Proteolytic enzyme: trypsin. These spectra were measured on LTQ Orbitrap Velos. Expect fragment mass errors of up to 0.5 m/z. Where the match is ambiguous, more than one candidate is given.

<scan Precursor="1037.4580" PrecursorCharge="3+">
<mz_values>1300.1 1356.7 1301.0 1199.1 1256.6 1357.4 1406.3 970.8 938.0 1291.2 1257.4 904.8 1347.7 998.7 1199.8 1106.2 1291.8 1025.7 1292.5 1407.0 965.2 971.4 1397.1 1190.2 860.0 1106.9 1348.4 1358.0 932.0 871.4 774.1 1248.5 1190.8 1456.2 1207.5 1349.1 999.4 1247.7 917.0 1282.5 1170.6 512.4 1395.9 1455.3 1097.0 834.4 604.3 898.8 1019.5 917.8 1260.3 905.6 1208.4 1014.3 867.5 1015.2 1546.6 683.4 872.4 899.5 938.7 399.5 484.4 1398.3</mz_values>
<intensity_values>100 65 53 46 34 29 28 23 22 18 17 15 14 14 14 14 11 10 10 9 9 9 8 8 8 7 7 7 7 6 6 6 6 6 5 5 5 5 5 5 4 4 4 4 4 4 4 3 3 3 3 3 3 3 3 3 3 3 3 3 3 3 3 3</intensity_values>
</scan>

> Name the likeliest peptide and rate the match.
AEVVLSDGENTYNGDHSDAHQSTFSQSSK, 0.99

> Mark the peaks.
512.4 (b5+), 604.3 (y11++), 683.4 (y6+), 860.0 (y16++), 871.4 (y8+), 872.4 (y8+ 13C), 904.8 (y25+++), 917.0 (y17++), 938.0 (y26+++), 970.8 (y27+++), 998.7 (y18++), 999.4 (y9+), 1106.2 (y20++), 1170.6 (y21++), 1190.2 (y22-H2O++), 1199.1 (y22++), 1207.5 (y11+), 1208.4 (y11+ 13C), 1256.6 (y23++), 1291.2 (y24-H2O++), 1300.1 (y24++), 1347.7 (y25-H2O++), 1356.7 (y25++), 1397.1 (y26-H2O++), 1406.3 (y26++)

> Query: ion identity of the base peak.
m/z 1300.1 is y24++: the last 24 residues (SDGENTYNGDHSDAHQSTFSQSSK), charge 2+.

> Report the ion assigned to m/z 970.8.
m/z 970.8 is identified as y27+++, representing the last 27 residues (VVLSDGENTYNGDHSDAHQSTFSQSSK), charge 3+.

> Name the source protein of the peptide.
Class II aldolase/adducin N-terminal domain-containing protein (BEMITA_LOCUS12856, A0A9P0F8T5), residues 627 to 655.

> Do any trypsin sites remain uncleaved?
Zero.